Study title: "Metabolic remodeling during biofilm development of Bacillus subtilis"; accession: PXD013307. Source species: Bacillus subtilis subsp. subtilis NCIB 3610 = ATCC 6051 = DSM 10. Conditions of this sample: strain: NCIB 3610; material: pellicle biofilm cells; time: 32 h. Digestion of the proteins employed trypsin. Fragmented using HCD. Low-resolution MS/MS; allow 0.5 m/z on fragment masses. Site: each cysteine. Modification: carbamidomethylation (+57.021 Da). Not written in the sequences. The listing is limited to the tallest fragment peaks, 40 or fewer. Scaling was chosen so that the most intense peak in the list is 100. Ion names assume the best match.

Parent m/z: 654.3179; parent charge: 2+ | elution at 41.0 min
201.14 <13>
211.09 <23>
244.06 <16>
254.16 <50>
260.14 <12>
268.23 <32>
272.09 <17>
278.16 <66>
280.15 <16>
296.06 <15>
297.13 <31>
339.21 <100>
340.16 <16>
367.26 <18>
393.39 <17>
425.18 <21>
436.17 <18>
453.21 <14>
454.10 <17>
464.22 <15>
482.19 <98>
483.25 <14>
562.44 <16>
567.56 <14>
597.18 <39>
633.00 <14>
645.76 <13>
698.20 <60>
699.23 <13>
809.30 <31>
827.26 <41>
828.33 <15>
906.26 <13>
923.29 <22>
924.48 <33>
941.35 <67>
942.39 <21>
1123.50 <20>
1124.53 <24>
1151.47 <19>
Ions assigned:
m/z 254.16: b3
m/z 260.14: y2-H2O
m/z 278.16: y2
m/z 339.21: a4
m/z 367.26: b4
m/z 425.18: y3
m/z 453.21: a5
m/z 464.22: b5-NH3 or y4-H2O
m/z 482.19: y4
m/z 483.25: y4 M+1
m/z 562.44: y10++
m/z 597.18: y5
m/z 698.20: y6
m/z 699.23: y6 M+1
m/z 809.30: b8-NH3 or y7-H2O
m/z 827.26: y7
m/z 828.33: y7 M+1
m/z 923.29: y8-H2O
m/z 941.35: y8
m/z 942.39: y8 M+1
m/z 1123.50: y10
Top hit: ALS[-18.0106]LNETDGFMK (confidence 75%) / ALSLNE[-18.0106]TDGFMK (confidence 10%)
Too few site-determining ions to place the modification firmly.
Measured neutral mass: 1306.621 Da